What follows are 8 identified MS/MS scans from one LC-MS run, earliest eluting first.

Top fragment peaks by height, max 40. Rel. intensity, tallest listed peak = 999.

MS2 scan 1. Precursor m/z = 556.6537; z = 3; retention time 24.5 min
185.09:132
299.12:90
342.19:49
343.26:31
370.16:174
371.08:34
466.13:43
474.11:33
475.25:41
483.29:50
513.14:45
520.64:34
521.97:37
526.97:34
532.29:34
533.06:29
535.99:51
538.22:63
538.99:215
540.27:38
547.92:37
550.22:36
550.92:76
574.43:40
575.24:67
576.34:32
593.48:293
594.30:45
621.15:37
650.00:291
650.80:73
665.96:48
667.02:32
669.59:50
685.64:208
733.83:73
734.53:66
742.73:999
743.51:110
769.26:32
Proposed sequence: ALNAIDAEASRPALKK
Confidence: good
Chemical formula: C72H126N22O23 | Error: +1.6 ppm | Cleavages seen: 4 of 15 | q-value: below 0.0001
Matched peaks:
| m/z | ion |
|---|---|
| 185.09 | b2 |
| 299.12 | b3 |
| 342.19 | a4 |
| 370.16 | b4 |
| 371.08 | b4+i |
| 483.29 | b5 |
| 593.48 | y11^2 |
| 650.00 | y12^2 |
| 685.64 | y13^2 |
| 742.73 | y14^2 |

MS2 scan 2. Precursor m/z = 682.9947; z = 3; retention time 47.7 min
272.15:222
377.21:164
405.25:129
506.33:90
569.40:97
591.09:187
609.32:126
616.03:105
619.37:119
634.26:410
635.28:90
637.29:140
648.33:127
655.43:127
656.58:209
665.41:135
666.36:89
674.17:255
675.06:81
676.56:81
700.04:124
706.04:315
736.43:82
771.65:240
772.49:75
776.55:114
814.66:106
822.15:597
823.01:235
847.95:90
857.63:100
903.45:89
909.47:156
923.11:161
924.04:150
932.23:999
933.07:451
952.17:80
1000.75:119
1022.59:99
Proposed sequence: ALGYTMVMPDADKYSQTR
Confidence: good
Chemical formula: C88H139N23O29S2 | Error: +3.5 ppm | Cleavages seen: 7 of 17 | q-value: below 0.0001
Matched peaks:
| m/z | ion |
|---|---|
| 377.21 | a4 |
| 405.25 | b4 |
| 506.33 | b5 |
| 591.09 | y10^2 |
| 609.32 | a6 |
| 619.37 | b6-H2O |
| 637.29 | b6 |
| 656.58 | y11^2 |
| 706.04 | y12^2 |
| 736.43 | b7 |
| 771.65 | y13^2 |
| 822.15 | y14^2 |
| 903.45 | y15^2 |
| 932.23 | y16^2 |

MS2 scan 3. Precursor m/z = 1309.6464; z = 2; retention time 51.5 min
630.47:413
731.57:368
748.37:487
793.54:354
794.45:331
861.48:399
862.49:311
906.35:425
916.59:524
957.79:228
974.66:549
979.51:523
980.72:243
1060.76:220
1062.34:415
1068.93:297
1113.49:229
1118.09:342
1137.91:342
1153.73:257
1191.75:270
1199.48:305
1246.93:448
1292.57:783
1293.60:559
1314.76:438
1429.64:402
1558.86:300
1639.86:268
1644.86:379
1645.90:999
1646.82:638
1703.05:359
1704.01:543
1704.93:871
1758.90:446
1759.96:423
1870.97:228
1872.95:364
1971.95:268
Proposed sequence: VQSAPHQLLSEDNGYWYGQVAGAK
Confidence: good
Chemical formula: C117H172N32O37 | Error: +8.4 ppm | Cleavages seen: 7 of 23 | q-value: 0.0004
Matched peaks:
| m/z | ion |
|---|---|
| 630.47 | y7 |
| 748.37 | b7 |
| 793.54 | y8 |
| 861.48 | b8 |
| 957.79 | b9-NH3 |
| 974.66 | b9 |
| 979.51 | y9 |
| 1068.93 | y19^2 |
| 1639.86 | b15 |
| 1644.86 | y15 |
| 1870.97 | y17 |
| 1971.95 | b17-NH3 |

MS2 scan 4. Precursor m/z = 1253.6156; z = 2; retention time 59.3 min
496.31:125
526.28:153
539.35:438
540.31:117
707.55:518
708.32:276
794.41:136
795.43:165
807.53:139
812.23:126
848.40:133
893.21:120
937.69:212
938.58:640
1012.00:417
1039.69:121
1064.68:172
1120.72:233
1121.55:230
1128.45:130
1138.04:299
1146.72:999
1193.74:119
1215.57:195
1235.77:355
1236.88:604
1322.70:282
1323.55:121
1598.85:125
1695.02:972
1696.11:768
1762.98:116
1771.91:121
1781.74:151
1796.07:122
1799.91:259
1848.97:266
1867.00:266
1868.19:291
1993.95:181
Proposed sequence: VDGPDGVATPFQAMGGLADGHQPIR
Confidence: good
Chemical formula: C108H168N32O35S | Error: +3.8 ppm | Cleavages seen: 9 of 24 | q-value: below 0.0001
Matched peaks:
| m/z | ion |
|---|---|
| 496.31 | y4-NH3 |
| 707.55 | y6 |
| 794.41 | b9-H2O |
| 795.43 | b9-NH3 |
| 1012.00 | y20^2 |
| 1120.72 | y11 |
| 1146.72 | y23^2 |
| 1322.70 | y13 |
| 1323.55 | y13+i |
| 1695.02 | y16 |
| 1696.11 | y16+i |
| 1771.91 | a19 |
| 1796.07 | y17 |
| 1799.91 | b19 |
| 1848.97 | y18-H2O |
| 1867.00 | y18 |
| 1868.19 | y18+i |
| 1993.95 | b21 |

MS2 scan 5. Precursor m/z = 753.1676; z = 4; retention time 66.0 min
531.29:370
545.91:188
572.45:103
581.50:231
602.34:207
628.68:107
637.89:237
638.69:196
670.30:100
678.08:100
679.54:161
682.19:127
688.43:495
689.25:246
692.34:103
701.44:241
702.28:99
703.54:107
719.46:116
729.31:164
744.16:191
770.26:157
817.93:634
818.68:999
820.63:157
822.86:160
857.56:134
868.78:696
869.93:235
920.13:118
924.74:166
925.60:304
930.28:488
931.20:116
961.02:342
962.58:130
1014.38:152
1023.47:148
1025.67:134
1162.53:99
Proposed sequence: DRMTTQDIEAITPQTLINIRPVTAAIK
Confidence: good
Chemical formula: C130H225N37O42S | Error: +2.8 ppm | Cleavages seen: 5 of 26 | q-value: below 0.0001
Matched peaks:
| m/z | ion |
|---|---|
| 545.91 | b9^2 or y15^3 |
| 581.50 | b10^2 |
| 602.34 | y6 |
| 637.89 | b11^2 |
| 688.43 | b12^2 |
| 817.93 | y15^2 |
| 868.78 | y16^2 |
| 961.02 | y18^2 |

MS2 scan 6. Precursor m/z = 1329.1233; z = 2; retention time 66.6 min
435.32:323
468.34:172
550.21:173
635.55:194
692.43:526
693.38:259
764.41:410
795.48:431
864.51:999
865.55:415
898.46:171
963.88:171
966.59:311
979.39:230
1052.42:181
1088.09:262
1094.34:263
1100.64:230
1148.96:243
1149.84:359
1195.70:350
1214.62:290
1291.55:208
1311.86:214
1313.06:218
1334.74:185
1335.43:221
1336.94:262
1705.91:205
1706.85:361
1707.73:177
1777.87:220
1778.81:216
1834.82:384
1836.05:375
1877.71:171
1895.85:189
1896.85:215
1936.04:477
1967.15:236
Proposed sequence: YGC[Carbamidomethyl]TLQTGAQDQWGNITAGAEFIR
Confidence: good
Chemical formula: C115H173N33O38S | Error: -0.7 ppm | Cleavages seen: 7 of 23 | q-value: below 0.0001
Matched peaks:
| m/z | ion |
|---|---|
| 435.32 | y3 |
| 635.55 | y5 |
| 692.43 | y6 |
| 693.38 | y6+i |
| 864.51 | y8 |
| 865.55 | y8+i |
| 1052.42 | a10 |
| 1195.70 | b11 |
| 1334.74 | y12 |
| 1705.91 | y15 |

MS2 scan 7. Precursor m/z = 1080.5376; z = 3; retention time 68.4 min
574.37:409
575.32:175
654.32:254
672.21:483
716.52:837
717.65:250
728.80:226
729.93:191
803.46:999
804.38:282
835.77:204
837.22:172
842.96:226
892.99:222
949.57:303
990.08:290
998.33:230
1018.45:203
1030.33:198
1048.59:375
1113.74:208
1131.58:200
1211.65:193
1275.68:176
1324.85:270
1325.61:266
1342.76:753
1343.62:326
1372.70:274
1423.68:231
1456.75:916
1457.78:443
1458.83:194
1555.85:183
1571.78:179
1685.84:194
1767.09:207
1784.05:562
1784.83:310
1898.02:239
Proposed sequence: LLSFLPQNNTEDAQIVNPNNDVSPDESLR
Confidence: good
Chemical formula: C138H219N39O51 | Error: +5.2 ppm | Cleavages seen: 10 of 28 | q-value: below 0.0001
Matched peaks:
| m/z | ion |
|---|---|
| 574.37 | b5 |
| 575.32 | b5+i |
| 672.21 | y12^2 |
| 716.52 | y6 |
| 717.65 | y6+i |
| 803.46 | y7 |
| 804.38 | y7+i |
| 842.96 | b15^2 |
| 949.57 | b17^2 |
| 998.33 | b18^2 |
| 1131.58 | y10 |
| 1324.85 | y24-H2O^2 |
| 1342.76 | y12 |
| 1343.62 | y12+i |
| 1372.70 | b12 |
| 1456.75 | y13 |
| 1457.78 | y13+i |
| 1555.85 | y14 |
| 1571.78 | b14 |
| 1784.05 | b16 |
| 1898.02 | b17 |

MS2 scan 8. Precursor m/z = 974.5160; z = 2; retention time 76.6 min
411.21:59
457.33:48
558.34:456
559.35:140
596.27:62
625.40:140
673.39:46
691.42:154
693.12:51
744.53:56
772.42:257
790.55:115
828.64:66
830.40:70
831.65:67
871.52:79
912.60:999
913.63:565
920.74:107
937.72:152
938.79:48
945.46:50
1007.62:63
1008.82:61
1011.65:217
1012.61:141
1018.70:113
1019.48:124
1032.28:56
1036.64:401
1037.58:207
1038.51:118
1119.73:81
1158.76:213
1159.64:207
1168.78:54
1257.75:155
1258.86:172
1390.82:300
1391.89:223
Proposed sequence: FSLDEVVFVPTGVPWQK
Confidence: good
Chemical formula: C94H138N20O25 | Error: +1.7 ppm | Cleavages seen: 5 of 16 | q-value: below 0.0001
Matched peaks:
| m/z | ion |
|---|---|
| 558.34 | y4 |
| 559.35 | y4+i |
| 673.39 | b6-H2O |
| 691.42 | b6 |
| 772.42 | b7-H2O |
| 790.55 | b7 |
| 912.60 | y8 |
| 913.63 | y8+i |
| 1011.65 | y9 |
| 1012.61 | y9+i |
| 1018.70 | b9-H2O |
| 1036.64 | b9 |
| 1037.58 | b9+i |
| 1158.76 | y10 |
| 1257.75 | y11 |
| 1390.82 | b13 |
| 1391.89 | b13+i |

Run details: Source organism: Cutibacterium granulosum DSM 20700. Digestion: trypsin. Data were collected with CID fragmentation on Orbitrap Fusion Lumos. Fragment m/z values are accurate only to about 0.5.